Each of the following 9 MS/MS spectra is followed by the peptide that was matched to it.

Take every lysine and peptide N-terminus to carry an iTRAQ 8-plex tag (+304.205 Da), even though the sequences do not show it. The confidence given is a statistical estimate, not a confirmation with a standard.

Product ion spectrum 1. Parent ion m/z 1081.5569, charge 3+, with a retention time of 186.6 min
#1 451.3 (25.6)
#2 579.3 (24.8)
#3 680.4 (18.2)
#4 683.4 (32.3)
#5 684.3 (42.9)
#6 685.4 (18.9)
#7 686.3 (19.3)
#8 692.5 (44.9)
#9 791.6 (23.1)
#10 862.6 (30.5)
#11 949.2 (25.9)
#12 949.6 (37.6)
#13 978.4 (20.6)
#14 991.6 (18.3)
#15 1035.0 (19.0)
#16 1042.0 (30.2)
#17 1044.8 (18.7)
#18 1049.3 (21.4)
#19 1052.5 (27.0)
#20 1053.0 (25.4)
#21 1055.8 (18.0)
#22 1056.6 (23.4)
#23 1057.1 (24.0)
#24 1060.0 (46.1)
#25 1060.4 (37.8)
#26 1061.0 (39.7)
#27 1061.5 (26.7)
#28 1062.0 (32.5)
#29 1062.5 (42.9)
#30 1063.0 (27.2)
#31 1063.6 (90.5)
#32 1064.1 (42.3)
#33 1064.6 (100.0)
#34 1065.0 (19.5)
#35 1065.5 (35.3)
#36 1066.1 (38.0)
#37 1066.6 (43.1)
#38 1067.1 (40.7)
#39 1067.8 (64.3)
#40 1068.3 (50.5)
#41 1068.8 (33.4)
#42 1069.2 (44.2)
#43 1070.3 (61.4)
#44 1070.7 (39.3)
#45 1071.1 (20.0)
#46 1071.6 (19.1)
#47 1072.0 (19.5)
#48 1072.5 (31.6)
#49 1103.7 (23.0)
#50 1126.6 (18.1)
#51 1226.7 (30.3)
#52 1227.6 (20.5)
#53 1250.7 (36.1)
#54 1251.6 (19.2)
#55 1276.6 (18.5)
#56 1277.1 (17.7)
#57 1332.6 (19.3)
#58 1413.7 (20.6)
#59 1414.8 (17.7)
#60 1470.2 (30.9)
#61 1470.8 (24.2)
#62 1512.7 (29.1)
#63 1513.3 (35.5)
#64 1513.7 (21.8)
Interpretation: ASDSPIDLFYGDFFGDISEAVIQK, probability 0.90
Modified residues: only the fixed ones | Monoisotopic mass: 3241.6644 Da | Taxon: Homo sapiens | Measured neutral mass: 3241.649 Da
Fragment matches: y1 +K (451.3), y2 +Q (579.3), y3 +I (692.5), y4 +V (791.6), y5 +A (862.6), y6 +E (991.6), y16^2 (1070.3), b8 (1103.7), b9 +F (1250.7), b10 +Y (1413.7), b11 +G (1470.8), b18^2 (1126.6), b20^2 +EA (1226.7), b22^2 +VI (1332.6), b9 M+1 (1251.6), b10 M+1 (1414.8)

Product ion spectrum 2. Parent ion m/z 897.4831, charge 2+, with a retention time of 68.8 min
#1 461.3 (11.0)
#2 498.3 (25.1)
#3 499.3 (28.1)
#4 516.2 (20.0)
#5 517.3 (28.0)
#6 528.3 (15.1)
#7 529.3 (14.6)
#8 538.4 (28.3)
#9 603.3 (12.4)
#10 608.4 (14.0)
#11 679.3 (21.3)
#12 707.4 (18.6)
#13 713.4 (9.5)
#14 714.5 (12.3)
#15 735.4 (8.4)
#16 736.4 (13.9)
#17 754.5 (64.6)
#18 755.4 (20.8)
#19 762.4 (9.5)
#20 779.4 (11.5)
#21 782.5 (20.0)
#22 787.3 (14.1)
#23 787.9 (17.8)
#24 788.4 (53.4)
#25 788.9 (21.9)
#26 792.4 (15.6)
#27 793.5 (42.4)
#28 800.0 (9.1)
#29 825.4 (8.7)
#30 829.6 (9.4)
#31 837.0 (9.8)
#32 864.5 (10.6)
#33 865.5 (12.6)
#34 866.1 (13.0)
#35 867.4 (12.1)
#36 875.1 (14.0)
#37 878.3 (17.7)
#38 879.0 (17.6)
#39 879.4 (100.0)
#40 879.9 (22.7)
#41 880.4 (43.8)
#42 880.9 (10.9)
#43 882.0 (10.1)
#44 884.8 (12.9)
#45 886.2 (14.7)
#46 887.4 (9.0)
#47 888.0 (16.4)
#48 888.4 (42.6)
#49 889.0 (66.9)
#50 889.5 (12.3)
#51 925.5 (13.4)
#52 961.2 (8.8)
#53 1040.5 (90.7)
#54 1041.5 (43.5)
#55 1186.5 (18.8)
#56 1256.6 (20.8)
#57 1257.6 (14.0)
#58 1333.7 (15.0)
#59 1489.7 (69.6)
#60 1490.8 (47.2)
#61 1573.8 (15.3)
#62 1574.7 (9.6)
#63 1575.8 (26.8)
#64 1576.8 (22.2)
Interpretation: RFPGYDSESK, probability 0.98
Modified residues: only the fixed ones | Monoisotopic mass: 1792.9569 Da | Taxon: Homo sapiens | Measured neutral mass: 1792.952 Da
Fragment matches: y2 +SK (538.4), y4 +SE (754.5), y8 (1186.5), y9 +F (1333.7), b1 +R (461.3), b2 +F (608.4), b4 +PG (762.4), b5 +Y (925.5), b6 +D (1040.5), b8 +SE (1256.6), y4-H2O (736.4), precursor-H2O^2 (888.4), y4 M+1 (755.4), b6 M+1 (1041.5), b8 M+1 (1257.6)

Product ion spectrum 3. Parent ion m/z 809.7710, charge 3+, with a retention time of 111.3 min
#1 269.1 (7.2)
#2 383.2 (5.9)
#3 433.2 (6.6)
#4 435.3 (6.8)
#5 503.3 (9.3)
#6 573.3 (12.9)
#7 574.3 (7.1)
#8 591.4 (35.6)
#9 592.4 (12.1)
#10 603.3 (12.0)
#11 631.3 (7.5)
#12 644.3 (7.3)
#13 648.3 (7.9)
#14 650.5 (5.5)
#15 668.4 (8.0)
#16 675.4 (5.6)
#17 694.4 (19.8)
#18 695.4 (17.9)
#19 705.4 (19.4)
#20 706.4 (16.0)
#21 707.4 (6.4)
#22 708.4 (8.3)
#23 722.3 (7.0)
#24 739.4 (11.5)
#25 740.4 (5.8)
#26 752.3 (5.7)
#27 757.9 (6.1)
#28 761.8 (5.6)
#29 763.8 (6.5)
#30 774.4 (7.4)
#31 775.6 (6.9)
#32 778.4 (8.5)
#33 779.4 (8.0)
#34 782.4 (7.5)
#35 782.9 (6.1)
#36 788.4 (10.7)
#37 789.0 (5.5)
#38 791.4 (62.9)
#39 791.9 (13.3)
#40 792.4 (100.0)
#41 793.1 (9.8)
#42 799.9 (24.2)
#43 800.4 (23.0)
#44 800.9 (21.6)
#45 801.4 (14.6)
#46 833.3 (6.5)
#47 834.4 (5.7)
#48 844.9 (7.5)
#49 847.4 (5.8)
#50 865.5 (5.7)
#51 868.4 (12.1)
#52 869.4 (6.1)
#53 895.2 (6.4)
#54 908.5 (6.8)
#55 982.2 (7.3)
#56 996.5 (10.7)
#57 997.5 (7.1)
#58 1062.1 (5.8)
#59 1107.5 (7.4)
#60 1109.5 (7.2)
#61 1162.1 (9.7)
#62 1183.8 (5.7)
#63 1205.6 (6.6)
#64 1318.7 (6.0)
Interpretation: TMIQSPSGVILQEAADVHAR, probability 0.90
Modified residues: only the fixed ones | Monoisotopic mass: 2426.2894 Da | Taxon: Homo sapiens | Measured neutral mass: 2426.291 Da
Fragment matches: y3 +HAR (383.2), y6 +ADV (668.4), y7 +A (739.4), y8 +E (868.4), y9 +Q (996.5), y10 +L (1109.5), b4 (778.4), b5 +S (865.5), b9 (1205.6), b10 +I (1318.7), b13^2 +LQE (844.9), y7-NH3 (722.3), b5-H2O (847.4), y7 M+1 (740.4), y8 M+1 (869.4), y9 M+1 (997.5)

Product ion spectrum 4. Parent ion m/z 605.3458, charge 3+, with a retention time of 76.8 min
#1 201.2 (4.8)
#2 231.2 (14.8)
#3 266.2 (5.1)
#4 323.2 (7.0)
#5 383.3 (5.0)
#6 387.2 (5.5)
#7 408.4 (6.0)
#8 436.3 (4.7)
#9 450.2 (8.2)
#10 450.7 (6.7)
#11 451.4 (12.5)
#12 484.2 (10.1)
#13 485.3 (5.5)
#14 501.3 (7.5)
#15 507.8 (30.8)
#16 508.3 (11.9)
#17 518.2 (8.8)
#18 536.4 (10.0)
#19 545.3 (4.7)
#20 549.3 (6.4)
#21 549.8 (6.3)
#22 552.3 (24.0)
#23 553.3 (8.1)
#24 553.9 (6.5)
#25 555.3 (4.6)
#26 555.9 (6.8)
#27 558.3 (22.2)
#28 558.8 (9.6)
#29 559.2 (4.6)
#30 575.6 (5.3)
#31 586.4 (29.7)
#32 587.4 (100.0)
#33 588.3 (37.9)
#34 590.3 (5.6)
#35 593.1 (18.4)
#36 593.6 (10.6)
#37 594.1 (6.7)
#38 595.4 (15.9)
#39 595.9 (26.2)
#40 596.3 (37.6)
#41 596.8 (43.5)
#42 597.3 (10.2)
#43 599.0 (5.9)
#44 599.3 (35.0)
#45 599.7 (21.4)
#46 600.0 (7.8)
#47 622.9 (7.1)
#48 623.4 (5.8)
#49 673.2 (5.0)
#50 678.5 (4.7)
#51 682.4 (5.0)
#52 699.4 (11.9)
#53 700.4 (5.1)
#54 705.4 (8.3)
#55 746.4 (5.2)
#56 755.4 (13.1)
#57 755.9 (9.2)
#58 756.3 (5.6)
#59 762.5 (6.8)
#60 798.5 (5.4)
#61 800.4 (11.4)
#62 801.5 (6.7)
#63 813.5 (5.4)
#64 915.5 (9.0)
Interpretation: STLVGHDTFTK, probability 0.99
Modified residues: only the fixed ones | Monoisotopic mass: 1813.0195 Da | Taxon: Streptomyces avidinii | Measured neutral mass: 1813.016 Da
Fragment matches: y1 +K (451.4), y2 +T (552.3), y3 +F (699.4), y4 +T (800.4), y5 +D (915.5), y7^2 +GH (555.3), b4 (705.4), b5 +G (762.5), b6^2 +H (450.2), b7^2 +D (507.8), b8^2 +T (558.3), y8-H2O^2 (595.9), precursor-H2O^3 (599.3), y2 M+1 (553.3), y3 M+1 (700.4), y4 M+1 (801.5)

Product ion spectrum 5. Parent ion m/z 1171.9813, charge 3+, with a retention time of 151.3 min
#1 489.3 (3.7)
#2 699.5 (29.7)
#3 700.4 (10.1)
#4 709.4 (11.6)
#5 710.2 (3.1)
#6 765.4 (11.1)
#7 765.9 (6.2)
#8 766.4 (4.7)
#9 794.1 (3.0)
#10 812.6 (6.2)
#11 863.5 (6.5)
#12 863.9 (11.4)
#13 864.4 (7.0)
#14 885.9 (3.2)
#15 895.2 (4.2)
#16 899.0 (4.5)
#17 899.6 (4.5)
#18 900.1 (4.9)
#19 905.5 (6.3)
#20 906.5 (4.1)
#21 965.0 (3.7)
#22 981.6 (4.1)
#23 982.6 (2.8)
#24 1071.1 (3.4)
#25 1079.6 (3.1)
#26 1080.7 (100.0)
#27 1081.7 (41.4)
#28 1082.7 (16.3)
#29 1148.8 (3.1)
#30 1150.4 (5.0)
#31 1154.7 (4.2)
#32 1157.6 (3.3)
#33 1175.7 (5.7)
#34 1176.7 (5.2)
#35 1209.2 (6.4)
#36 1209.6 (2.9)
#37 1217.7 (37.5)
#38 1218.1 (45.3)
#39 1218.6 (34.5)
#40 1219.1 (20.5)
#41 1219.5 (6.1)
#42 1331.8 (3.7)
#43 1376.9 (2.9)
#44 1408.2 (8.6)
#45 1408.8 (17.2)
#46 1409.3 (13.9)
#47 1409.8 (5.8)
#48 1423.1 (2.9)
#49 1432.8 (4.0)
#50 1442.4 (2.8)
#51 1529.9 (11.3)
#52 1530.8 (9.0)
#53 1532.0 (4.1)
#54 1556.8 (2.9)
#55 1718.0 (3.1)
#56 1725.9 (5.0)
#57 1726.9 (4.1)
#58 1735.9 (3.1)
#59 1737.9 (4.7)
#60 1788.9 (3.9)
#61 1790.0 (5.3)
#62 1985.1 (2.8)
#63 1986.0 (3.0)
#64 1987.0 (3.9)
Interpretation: VAPAPAAVVPPTGPGMAPVPTGVFTDIPISNIR, probability 0.90
Modified residues: only the fixed ones | Monoisotopic mass: 3512.9372 Da | Taxon: Homo sapiens | Measured neutral mass: 3512.922 Da
Fragment matches: y4 (489.3), y6 +PI (699.5), y7 +I (812.6), y10 +FTD (1175.7), y12 +GV (1331.8), y16 (1725.9), y16^2 (863.9), y17^2 +A (899.0), y24^2 (1218.1), b8 (981.6), b9 +V (1080.7), b16 (1718.0), b17 +A (1788.9), b17^2 (895.2), b27^2 (1408.2), y10-H2O (1157.6), y14^2 or b14^2 (765.4), b14 or y14 (1529.9), y6 M+1 (700.4), b8 M+1 (982.6), b9 M+1 (1081.7), y10 M+1 (1176.7), y16 M+1 (1726.9), b17 M+1 (1790.0)

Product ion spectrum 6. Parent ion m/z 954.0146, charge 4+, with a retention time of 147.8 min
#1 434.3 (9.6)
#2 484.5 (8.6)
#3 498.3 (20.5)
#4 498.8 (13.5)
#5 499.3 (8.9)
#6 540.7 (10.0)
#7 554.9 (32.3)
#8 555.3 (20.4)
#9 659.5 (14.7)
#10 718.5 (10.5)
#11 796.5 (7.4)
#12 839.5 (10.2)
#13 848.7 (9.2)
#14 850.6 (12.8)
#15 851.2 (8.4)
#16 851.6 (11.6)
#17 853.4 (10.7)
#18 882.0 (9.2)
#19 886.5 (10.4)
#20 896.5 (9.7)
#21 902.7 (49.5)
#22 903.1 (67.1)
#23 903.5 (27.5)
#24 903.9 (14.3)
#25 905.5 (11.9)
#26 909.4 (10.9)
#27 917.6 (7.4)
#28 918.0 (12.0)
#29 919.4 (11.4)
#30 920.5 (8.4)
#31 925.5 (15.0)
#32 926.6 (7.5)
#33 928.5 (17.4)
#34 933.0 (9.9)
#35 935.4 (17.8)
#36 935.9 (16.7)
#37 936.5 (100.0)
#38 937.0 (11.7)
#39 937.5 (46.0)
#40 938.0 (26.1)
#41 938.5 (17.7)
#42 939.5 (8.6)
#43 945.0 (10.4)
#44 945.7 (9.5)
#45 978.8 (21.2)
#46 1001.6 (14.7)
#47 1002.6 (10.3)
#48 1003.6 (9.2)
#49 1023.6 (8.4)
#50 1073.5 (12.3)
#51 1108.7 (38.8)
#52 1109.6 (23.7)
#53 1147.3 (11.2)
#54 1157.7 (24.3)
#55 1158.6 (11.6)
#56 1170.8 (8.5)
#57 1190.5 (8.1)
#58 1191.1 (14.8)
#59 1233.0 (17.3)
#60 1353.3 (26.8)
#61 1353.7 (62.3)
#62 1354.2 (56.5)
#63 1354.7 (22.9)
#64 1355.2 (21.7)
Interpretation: LIQHAQIPPEDSEIITNMAHLGVPIVTDSTLR, probability 0.90
Modified residues: only the fixed ones | Monoisotopic mass: 3812.0449 Da | Taxon: Homo sapiens | Measured neutral mass: 3812.029 Da
Fragment matches: y9 (1001.6), y11 +GV (1157.7), y25^2 (1353.3), y25^3 (902.7), b3 +LIQ (659.5), b4 +H (796.5), b5^2 +A (434.3), b6^2 +Q (498.3), b7 +I (1108.7), b7^2 (554.9), b13^2 (882.0), b5-NH3 (850.6), y8-H2O or b21^3 (886.5), y9 M+1 (1002.6), b7 M+1 (1109.6), y11 M+1 (1158.6)

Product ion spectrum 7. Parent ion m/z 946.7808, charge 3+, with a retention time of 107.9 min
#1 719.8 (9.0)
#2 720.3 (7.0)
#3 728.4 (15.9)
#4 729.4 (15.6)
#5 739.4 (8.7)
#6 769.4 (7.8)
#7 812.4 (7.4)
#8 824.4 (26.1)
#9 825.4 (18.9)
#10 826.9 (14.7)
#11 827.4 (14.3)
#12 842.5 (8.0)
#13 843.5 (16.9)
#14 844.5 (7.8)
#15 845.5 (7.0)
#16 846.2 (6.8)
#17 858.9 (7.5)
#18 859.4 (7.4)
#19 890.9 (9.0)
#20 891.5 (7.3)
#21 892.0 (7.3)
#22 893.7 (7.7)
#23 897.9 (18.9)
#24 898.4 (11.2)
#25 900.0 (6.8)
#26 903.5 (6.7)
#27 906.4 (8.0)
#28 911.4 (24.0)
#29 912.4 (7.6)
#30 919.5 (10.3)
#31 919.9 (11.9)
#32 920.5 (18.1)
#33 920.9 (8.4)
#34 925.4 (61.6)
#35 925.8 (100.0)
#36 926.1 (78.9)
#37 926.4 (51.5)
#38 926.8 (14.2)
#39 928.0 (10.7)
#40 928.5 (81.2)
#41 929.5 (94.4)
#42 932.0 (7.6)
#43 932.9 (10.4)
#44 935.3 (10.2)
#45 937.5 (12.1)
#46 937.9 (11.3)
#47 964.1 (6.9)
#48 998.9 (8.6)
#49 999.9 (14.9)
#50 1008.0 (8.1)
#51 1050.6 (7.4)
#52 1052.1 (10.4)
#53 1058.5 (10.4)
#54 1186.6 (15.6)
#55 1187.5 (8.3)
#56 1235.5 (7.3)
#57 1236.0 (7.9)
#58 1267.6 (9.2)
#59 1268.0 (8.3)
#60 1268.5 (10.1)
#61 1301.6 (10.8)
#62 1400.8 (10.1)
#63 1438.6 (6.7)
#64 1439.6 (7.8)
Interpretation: AM(ox)TDTFTLQAHDQFSPFSSSSGR, probability 0.90
Modified residues: oxidation on M2 | Monoisotopic mass: 2837.3233 Da | Taxon: Homo sapiens | Measured neutral mass: 2837.321 Da
Fragment matches: y8 (824.4), y9 +S (911.4), y10 +F (1058.5), y11 +Q (1186.6), y12 +D (1301.6), y13 +H (1438.6), y13^2 (719.8), y17^2 (926.1), y18^2 +F (999.9), y19^2 +T (1050.6), b4 (739.4), b10 (1400.8), b11^2 +H (769.4), b12^2 +D (826.9), b13^2 +Q (890.9), b15^2 +FS (1008.0), a5 (812.4), y9 M+1 (912.4), y11 M+1 (1187.5)

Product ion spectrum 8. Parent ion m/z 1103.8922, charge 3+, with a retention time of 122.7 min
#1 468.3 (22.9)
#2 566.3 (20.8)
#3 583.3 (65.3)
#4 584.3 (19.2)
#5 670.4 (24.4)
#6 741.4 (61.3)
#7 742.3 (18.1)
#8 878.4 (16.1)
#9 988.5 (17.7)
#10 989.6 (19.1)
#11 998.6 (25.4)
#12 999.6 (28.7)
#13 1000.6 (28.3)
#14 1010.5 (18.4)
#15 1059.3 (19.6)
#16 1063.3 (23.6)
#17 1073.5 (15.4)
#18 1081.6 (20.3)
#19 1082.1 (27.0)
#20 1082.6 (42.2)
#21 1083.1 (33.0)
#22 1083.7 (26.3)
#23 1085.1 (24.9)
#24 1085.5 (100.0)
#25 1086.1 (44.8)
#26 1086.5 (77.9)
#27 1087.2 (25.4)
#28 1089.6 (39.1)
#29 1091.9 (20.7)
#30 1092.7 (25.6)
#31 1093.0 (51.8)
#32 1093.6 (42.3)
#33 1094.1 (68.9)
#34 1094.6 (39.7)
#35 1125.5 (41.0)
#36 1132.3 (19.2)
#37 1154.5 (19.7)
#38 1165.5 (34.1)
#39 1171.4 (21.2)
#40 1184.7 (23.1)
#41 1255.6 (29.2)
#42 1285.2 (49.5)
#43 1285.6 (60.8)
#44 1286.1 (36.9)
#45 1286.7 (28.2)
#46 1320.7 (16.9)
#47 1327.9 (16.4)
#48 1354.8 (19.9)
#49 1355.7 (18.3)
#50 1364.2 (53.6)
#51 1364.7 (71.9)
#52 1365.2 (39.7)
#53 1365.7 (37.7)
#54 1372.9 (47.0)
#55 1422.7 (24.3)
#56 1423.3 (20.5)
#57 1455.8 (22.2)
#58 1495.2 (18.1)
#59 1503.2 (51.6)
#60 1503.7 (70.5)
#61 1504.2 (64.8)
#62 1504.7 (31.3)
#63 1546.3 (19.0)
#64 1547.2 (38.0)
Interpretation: YDSAPATDGSGTALGWTVAWKNNYR, probability 0.99
Modified residues: only the fixed ones | Monoisotopic mass: 3308.6676 Da | Taxon: Streptomyces avidinii | Measured neutral mass: 3308.655 Da
Fragment matches: y4 (566.3), y5 +K (998.6), y6 +W (1184.7), y7 +A (1255.6), y8 +V (1354.8), y9 +T (1455.8), y17^2 (1093.0), y21^2 (1285.6), y22^2 +A (1320.7), y23^2 +S (1364.2), b1 +Y (468.3), b2 +D (583.3), b3 +S (670.4), b4 +A (741.4), b7 +PAT (1010.5), b8 +D (1125.5), b21^2 (1372.9), a9 (1154.5), b2 M+1 (584.3), b4 M+1 (742.3), y8 M+1 (1355.7)

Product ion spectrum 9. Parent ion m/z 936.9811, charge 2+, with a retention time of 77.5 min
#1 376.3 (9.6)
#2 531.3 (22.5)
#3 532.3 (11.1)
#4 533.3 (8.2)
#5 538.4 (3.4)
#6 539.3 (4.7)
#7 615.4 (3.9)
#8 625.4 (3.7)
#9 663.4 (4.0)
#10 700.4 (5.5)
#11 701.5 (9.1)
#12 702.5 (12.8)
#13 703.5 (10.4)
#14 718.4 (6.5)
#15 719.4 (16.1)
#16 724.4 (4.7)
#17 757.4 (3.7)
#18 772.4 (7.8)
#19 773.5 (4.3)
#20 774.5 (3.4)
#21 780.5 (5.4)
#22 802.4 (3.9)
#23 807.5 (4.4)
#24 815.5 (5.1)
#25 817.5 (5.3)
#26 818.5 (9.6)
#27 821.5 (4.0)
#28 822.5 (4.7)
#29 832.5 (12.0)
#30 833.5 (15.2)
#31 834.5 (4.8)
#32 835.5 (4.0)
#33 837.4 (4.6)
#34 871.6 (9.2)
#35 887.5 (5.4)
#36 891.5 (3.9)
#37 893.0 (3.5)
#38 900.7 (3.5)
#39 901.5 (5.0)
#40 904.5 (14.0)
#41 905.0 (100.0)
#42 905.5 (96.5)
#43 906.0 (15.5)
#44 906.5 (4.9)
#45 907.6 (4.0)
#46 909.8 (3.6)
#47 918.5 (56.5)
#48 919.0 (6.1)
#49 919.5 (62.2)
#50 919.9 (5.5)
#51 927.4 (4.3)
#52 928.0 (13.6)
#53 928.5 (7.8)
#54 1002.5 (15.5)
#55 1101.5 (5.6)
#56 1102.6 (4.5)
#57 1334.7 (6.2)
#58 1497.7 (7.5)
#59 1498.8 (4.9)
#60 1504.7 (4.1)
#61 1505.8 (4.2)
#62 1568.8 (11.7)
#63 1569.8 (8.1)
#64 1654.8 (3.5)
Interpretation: AYGGAYDVM(ox)SSK, probability 0.90
Modified residues: oxidation on M9 | Monoisotopic mass: 1871.9549 Da | Taxon: Homo sapiens | Measured neutral mass: 1871.948 Da
Fragment matches: y2 +SK (538.4), y4 +M(ox)S (772.4), y5 +V (871.6), y10 (1334.7), y11 +Y (1497.7), b1 +A (376.3), b2 +Y (539.3), b5 +GGA (724.4), b6 +Y (887.5), b7 +D (1002.5), b8 +V (1101.5), precursor-H2O^2 (928.0), y4 M+1 (773.5), b8 M+1 (1102.6), y11 M+1 (1498.8)

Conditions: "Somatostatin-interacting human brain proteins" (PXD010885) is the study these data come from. The analysed material came from Homo sapiens. Affinity capture interactome study identifying human brain proteins that bind somatostatin. Biotinylated SST28, SST14 and a truncated control peptide (SST14Δ7–10) were used as baits on streptavidin beads with frontal lobe extracts from three non-dementia brains; eluates were iTRAQ 8-plex labelled and pooled for relative quantitation. The proteins had been digested by trypsin. The spectra come from Orbitrap Fusion ETD, and fragmentation was by CID. The fragment scans are low resolution (about ±0.5 m/z).